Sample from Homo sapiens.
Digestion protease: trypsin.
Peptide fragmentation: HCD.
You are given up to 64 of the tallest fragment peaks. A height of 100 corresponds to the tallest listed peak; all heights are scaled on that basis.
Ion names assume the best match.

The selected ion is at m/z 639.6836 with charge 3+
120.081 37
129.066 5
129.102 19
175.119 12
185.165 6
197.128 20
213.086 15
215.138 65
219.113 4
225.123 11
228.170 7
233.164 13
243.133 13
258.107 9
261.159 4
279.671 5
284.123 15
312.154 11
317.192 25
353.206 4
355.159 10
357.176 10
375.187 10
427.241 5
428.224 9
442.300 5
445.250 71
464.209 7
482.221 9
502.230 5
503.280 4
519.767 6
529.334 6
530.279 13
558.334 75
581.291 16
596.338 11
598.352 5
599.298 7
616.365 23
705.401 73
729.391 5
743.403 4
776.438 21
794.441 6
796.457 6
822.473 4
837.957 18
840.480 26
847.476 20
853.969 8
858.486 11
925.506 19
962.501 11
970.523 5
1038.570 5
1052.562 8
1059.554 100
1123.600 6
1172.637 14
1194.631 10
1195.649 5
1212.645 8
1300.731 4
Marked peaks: 175.119 [y1], 317.192 [y3], 445.250 [y4], 558.334 [y5], 279.671 [y5^2], 705.401 [y6], 353.206 [y6^2], 776.438 [y7], 847.476 [y8], 962.501 [y9], 1059.554 [y10], 530.279 [y10^2], 1172.637 [y11], 1300.731 [y12], 794.441 [y15^2], 837.957 [y16^2], 243.133 [b2], 858.486 [b8], 1212.645 [b12], 427.241 [y4-H2O], 428.224 [y4-NH3], 225.123 [b2-H2O], 312.154 [b3-H2O], 599.298 [b6-H2O], 840.480 [b8-H2O], 1052.562 [b10-H2O], 1123.600 [b11-H2O], 1194.631 [b12-H2O], 215.138 [a2], 213.086 [internal PD], 219.113 [internal AF], 228.170 [internal VK], 233.164 [internal FI-CO], 258.107 [internal DAA], 261.159 [internal FI], 284.123 [internal PDA], 355.159 [internal PDAA], 375.187 [internal SSTV], 442.300 [internal TVKI], 502.230 [internal PDAAF], 120.081 [immonium F]
Call: ELSSTVKIPDAAFIQAAR (secure)
Modified residues: none | Error: -4.0 ppm | Bonds covered: 13 of 17 | Source protein: Intron Large complex component GCFC2 (GCFC2, P16383) | Location: 127-144 | Observed mass: 1916.029 Da